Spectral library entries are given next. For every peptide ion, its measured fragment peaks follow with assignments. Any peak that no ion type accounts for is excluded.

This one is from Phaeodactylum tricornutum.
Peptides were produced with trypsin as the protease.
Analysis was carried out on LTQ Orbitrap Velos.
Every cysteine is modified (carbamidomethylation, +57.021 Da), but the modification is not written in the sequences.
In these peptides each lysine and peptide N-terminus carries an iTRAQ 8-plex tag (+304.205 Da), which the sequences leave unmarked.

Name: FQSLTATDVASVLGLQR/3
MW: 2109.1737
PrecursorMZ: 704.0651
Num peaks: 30
173.092 12 TA internal
175.119 23 y1
187.108 13 SV internal
217.082 10 TD internal
286.152 10 y2-NH3
303.178 12 y2
305.210 10 tag ion
389.166 13 TATD internal
416.262 13 y3
452.279 35 b1
473.283 96 y4
580.336 42 b2
586.366 91 y5
649.358 22 b3-H2O
667.368 47 b3
685.436 33 y6
762.443 12 b4-H2O
772.467 97 y7
780.451 51 b4
843.505 100 y8
863.491 24 b5-H2O
881.500 35 b5
934.525 11 b6-H2O
942.575 24 y9
952.538 25 b6
1053.589 9 b7
1057.600 25 y10
1158.647 15 y11
1168.613 79 b8
1407.743 13 b11-H2O
Estimated probability: 0.99

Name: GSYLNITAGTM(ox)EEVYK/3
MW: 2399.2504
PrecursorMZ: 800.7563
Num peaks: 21
136.075 14 Imm-Y
277.084 15 M(ox)E internal
449.264 9 b2
451.314 63 y1
612.326 37 b3
614.377 90 y2
713.446 40 y3
725.411 39 b4
839.452 100 b5
842.488 26 y4
952.536 42 b6
971.532 31 y5
1035.572 11 b7-H2O
1053.583 31 b7
1106.602 10 b8-H2O
1124.620 26 b8
1181.639 17 b9
1264.671 8 b10-H2O
1276.636 10 y8
1282.683 8 b10
1347.663 7 y9
Estimated probability: 0.99

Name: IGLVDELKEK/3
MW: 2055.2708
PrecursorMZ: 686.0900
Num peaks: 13
305.208 37 tag ion
418.293 96 b1
451.314 37 y1
475.314 28 b2
563.372 15 y4²⁺
580.355 38 y2
588.398 48 b3
627.893 47 y5²⁺
734.945 17 y7²⁺
802.494 38 b5
819.993 100 y9²⁺
931.531 26 b6
1044.623 14 b7
Estimated probability: 0.90

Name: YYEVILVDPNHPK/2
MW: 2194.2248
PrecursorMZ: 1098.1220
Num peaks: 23
110.071 22 Imm-H
136.075 6 Imm-Y
293.114 5 YE internal
305.211 18 tag ion
349.162 7 PNH internal
392.180 7 YEV internal
440.279 18 a1
451.311 19 y1
468.272 51 b1
548.367 100 y2
603.337 7 a2
631.335 25 b2
685.425 12 y3
732.384 17 a3
760.378 65 b3
831.450 10 a4
859.447 41 b4
896.521 38 y5
944.535 5 a5
972.533 28 b5
1011.557 5 y6
1085.616 15 b6
1299.703 8 b8
Estimated probability: 0.99

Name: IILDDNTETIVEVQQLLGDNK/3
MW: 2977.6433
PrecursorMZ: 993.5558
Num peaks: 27
229.119 16 LD internal
257.125 13 QQ internal
418.294 32 b1
451.316 17 y1
531.377 21 b2
565.358 42 y2
644.459 12 b3
680.381 17 y3
737.407 100 y4
759.489 11 b4
850.490 67 y5
874.520 15 b5
963.573 31 y6
988.559 15 b6
1074.607 10 y7-NH3
1089.607 18 b7
1091.630 18 y7
1202.662 11 y8-NH3
1218.650 25 b8
1219.679 29 y8
1301.682 41 b9-H2O
1319.695 36 b9
1414.779 13 b10-H2O
1432.779 31 b10
1447.801 10 y10
1531.841 20 b11
1660.889 12 b12
Estimated probability: 0.99

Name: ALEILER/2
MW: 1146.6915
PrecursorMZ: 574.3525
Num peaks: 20
102.055 10 Imm-E
112.087 9 Imm-R-NH3
158.092 12 y1-NH3
175.119 100 y1
215.139 9 LE-CO internal
243.134 28 LE internal
287.135 14 y2-NH3
304.162 9 y2
356.218 10 LEI internal
376.246 46 b1
400.221 15 y3-NH3
417.246 13 y3
489.330 22 b2
530.329 31 y4
590.377 8 a3
618.373 68 b3
641.360 6 y5-H2O
659.373 14 y5
731.457 20 b4
772.456 29 y6
Estimated probability: 0.99